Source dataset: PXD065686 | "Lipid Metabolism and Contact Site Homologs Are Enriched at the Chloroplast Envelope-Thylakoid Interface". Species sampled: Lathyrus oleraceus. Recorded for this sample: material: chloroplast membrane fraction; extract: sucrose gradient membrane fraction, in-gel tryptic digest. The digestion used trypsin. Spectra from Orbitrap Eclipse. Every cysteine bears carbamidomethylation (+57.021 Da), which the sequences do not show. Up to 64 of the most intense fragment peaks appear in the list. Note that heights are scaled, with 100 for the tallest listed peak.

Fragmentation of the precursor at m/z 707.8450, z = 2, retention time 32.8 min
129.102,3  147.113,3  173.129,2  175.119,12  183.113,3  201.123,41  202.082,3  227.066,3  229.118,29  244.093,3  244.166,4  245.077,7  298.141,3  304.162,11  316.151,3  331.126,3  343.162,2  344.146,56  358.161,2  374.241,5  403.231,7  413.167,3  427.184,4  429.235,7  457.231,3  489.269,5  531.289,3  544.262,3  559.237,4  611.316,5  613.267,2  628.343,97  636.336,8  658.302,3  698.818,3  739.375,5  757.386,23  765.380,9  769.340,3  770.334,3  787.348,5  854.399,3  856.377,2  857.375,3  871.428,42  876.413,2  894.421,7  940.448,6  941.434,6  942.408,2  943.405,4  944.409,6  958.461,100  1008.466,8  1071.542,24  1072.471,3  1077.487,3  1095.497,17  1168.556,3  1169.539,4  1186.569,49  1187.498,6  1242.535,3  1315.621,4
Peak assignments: y(8) 958.461, y(5) 628.343, b(3) 344.146, y(10) 1186.569, y(7) 871.428, a(2) 201.123, b(2) 229.118, y(9) 1071.542, y(6) 757.386, y(1) 175.119, y(2) 304.162, a(4) 429.235, ED internal 245.077, y(3) 403.231, y(8)-H2O 940.448, y(8)-NH3 941.434, y(5)-NH3 611.316, b(7) 787.348, y(6)-H2O 739.375, y(10)-NH3 1169.539, y(11) 1315.621, y(7)-NH3 854.399, ED-H2O internal 227.066, b(4) 457.231, SNE internal 331.126, b(7)-H2O 769.340, a(3) 316.151, y(4) 531.289, SN internal 202.082, NE internal 244.093, b(5) 544.262, b(6) 658.302, y(10)-H2O 1168.556, EDL internal 358.161
Best match: VEDLSNEPQVER (very high)
Elemental formula: C58H95N17O24 | Monoisotopic mass: 1413.6736 Da | Bond coverage: 11 of 11 | Protein match: ACT domain-containing protein (KIW84_071645, A0A9D4ZTD7) | Location: 140-151 | Organism: Pisum sativum | Precursor neutral mass: 1413.675 Da | Order not fixed by the main ion series: none
Likely interfering peptide: ATM[Oxidation]SNEEFDNLK (2+), giving y(1) 147.113, y(3) 374.241, y(4) 489.269, y(5) 636.336, y(6) 765.380, y(7) 894.421, y(8) 1008.466, y(9) 1095.497, y(10) 1242.535